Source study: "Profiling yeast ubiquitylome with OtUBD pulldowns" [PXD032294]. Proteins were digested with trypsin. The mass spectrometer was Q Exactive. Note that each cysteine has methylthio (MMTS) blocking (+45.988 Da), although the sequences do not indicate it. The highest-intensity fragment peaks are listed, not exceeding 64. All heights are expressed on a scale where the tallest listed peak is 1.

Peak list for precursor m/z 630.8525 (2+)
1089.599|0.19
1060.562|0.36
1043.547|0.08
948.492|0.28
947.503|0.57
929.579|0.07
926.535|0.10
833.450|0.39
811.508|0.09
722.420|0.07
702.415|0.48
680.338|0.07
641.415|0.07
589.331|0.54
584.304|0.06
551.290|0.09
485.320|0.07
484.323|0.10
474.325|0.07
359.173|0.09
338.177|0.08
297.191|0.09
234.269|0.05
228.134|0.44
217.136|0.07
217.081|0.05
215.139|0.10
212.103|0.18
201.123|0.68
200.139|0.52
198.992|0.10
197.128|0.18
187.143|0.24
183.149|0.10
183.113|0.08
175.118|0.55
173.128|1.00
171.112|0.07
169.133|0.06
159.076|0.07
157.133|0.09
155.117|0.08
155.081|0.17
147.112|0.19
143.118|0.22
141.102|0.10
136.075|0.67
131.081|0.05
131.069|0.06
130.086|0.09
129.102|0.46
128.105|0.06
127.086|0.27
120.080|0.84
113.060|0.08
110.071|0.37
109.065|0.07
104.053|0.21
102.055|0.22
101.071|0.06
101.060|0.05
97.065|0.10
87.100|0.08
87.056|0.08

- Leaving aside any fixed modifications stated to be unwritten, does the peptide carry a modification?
  No, nothing to report.

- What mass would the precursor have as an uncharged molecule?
  The value is 1259.690 Da, the product of (m/z − 1.00728) and 2.

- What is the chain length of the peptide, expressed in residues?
  Residues: 11.

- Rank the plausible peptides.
  * SILNMLSVIDR (0.99)

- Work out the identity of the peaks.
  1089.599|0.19 ?
1060.562|0.36 y9
1043.547|0.08 y9-NH3
948.492|0.28 ?
947.503|0.57 y8
929.579|0.07 ?
926.535|0.10 ?
833.450|0.39 y7
811.508|0.09 ?
722.420|0.07 ?
702.415|0.48 y6
680.338|0.07 ?
641.415|0.07 ?
589.331|0.54 y5
584.304|0.06 ?
551.290|0.09 ?
485.320|0.07 ?
484.323|0.10 ?
474.325|0.07 ?
359.173|0.09 internal-LNM
338.177|0.08 ?
297.191|0.09 ?
234.269|0.05 ?
228.134|0.44 ?
217.136|0.07 ?
217.081|0.05 ?
215.139|0.10 ?
212.103|0.18 ?
201.123|0.68 b2
200.139|0.52 ?
198.992|0.10 ?
197.128|0.18 ?
187.143|0.24 ?
183.149|0.10 ?
183.113|0.08 b2-H2O
175.118|0.55 y1
173.128|1.00 a2
171.112|0.07 ?
169.133|0.06 ?
159.076|0.07 ?
157.133|0.09 ?
155.117|0.08 ?
155.081|0.17 ?
147.112|0.19 ?
143.118|0.22 ?
141.102|0.10 ?
136.075|0.67 ?
131.081|0.05 ?
131.069|0.06 ?
130.086|0.09 ?
129.102|0.46 ?
128.105|0.06 ?
127.086|0.27 ?
120.080|0.84 ?
113.060|0.08 ?
110.071|0.37 ?
109.065|0.07 ?
104.053|0.21 imm M
102.055|0.22 ?
101.071|0.06 ?
101.060|0.05 ?
97.065|0.10 ?
87.100|0.08 ?
87.056|0.08 imm N

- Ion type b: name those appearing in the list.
  b2.

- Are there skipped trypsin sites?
  Zero.

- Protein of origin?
  Hsp70/Hsp90 co-chaperone CNS1 (CNS1, P33313), residues 191 to 201.

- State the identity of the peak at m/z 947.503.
  m/z 947.503 is due to y8, that is, the last 8 residues (NMLSVIDR), charge 1+.